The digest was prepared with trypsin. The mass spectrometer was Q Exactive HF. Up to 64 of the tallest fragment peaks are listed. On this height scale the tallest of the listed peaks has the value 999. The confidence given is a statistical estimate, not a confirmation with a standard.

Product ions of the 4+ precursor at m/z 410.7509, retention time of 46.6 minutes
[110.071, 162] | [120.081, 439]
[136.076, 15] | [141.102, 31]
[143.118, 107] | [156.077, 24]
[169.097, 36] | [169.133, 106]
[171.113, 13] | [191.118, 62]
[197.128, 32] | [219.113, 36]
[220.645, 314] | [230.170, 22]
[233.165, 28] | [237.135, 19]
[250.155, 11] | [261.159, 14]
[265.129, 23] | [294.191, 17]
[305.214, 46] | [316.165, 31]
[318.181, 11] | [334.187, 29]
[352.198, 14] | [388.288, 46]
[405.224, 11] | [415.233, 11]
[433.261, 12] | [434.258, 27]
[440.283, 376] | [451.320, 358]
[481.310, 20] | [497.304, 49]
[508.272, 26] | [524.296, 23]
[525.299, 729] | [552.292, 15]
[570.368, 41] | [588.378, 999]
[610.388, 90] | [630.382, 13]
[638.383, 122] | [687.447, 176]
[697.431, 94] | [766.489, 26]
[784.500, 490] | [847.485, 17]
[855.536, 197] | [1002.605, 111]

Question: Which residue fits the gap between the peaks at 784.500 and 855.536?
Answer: The residue matching the gap of 71.036 is alanine (A), residue mass 71.037.

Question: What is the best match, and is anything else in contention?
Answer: (tmtpro)-YGLFAPVHK(tmtpro)
Assignment confidence: confident

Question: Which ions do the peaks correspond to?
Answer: 110.071 = Imm-H, 120.081 = Imm-F, 136.076 = Imm-Y, 141.102 = int(AP-CO), 143.118 = int(GL-CO), 169.097 = int(AP), 169.133 = int(PV-CO), 171.113 = int(GL), 191.118 = int(FA-CO), 197.128 = int(PV), 219.113 = int(FA), 233.165 = int(LF-CO), 237.135 = int(VH), 261.159 = int(LF), 305.214 = cleaved tag, 316.165 = int(FAP), 318.181 = int(GLF), 334.187 = int(PVH), 405.224 = int(APVH), 415.233 = int(FAPV), 440.283 = a1, 451.320 = y1, 497.304 = a2, 525.299 = b2, 570.368 = y2-H2O, 588.378 = y2, 610.388 = a3, 638.383 = b3, 687.447 = y3, 766.489 = y4-H2O, 784.500 = y4, 855.536 = y5, 1002.605 = y6

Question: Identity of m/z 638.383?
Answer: mz=638.383; ion=b3; description=the first 3 residues (YGL), charge 1+